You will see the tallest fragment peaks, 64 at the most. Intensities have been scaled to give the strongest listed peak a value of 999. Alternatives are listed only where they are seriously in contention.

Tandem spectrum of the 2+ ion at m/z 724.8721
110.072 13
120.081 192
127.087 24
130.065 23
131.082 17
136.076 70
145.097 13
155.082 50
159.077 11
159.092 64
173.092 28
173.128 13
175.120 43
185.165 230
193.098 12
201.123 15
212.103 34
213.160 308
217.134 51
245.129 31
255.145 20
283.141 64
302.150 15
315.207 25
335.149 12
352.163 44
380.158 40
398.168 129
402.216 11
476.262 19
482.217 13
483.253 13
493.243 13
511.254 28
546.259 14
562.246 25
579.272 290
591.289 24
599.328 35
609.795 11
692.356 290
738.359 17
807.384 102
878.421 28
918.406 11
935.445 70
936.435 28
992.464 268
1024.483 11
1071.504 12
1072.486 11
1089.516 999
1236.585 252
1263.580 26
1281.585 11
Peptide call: LVFPGGADLPFC(+57.02)R
Match confidence: 99%
Theoretical neutral mass: 1447.7282 Da; Mass error: +1.0 ppm; Cleavages seen: 11 of 12
What each peak is:
F immonium 120.08
internal PG-CO 127.09
internal PG 155.08
y1 175.12
a2 185.17
internal PGG 212.10
b2 213.16
internal FP-CO 217.13
internal FP 245.13
internal PGGA 283.14
internal FPG 302.15
y2 335.15
internal PGGAD 398.17
y3 482.22
internal PGGADL 511.25
y4-NH3 562.25
y4 579.27
y11-H2O^2+ 609.80
y5 692.36
y6 807.38
y7 878.42
y8 935.45
y9 992.46
y10-H2O 1071.50
y10-NH3 1072.49
y10 1089.52
y11 1236.59

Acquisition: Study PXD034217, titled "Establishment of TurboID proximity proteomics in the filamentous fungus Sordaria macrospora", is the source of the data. Sample species: Sordaria macrospora. Proteins were cut into peptides with trypsin. Mass spectrometer: Q Exactive HF. The software merged each recognised isotope cluster into one peak at charge 1.